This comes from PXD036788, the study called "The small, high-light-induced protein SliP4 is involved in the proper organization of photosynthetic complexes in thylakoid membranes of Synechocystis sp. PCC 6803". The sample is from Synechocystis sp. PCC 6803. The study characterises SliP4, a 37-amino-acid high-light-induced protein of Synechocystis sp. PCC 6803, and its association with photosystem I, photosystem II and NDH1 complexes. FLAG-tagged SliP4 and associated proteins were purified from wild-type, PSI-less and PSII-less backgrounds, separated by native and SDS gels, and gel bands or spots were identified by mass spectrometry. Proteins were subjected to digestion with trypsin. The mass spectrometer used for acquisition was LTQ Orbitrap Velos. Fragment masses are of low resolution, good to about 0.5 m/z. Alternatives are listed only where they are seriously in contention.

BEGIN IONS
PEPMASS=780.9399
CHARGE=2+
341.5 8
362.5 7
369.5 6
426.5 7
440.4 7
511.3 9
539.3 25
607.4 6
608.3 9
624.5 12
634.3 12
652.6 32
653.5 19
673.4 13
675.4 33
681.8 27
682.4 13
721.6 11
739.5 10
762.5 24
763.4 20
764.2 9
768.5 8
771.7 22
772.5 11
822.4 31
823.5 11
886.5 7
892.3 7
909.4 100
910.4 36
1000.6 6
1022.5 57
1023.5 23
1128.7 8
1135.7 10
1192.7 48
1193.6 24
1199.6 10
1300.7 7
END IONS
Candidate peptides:
- VVGIGLISFNQATNK | 0.99
Mods: none | Monoisotopic mass: 1559.8671 Da | Precursor error: -1.2 ppm | Share of listed intensity explained: 75% | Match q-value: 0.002 | Protein match: NAD(P)H-quinone oxidoreductase chain 5 (ndhF, Q55429) | Protein positions: 21-35 | Taxon: Synechocystis sp. | Precursor neutral mass: 1559.865 Da | Specificity: one end was not made by the enzyme
Annotation: b5 = 426.5, a6 = 511.3, b6 = 539.3, a7 = 624.5, b7 = 652.6, y6 = 675.4, y13++ = 681.8, b8 = 739.5, prec-H2O++ = 771.7, y7 = 822.4, y7 13C = 823.5, b9 = 886.5, y8-NH3 = 892.3, y8 = 909.4, y8 13C = 910.4, b10 = 1000.6, y9 = 1022.5, y9 13C = 1023.5, b11 = 1128.7, y10 = 1135.7, y11 = 1192.7, y11 13C = 1193.6, b12 = 1199.6, b13 = 1300.7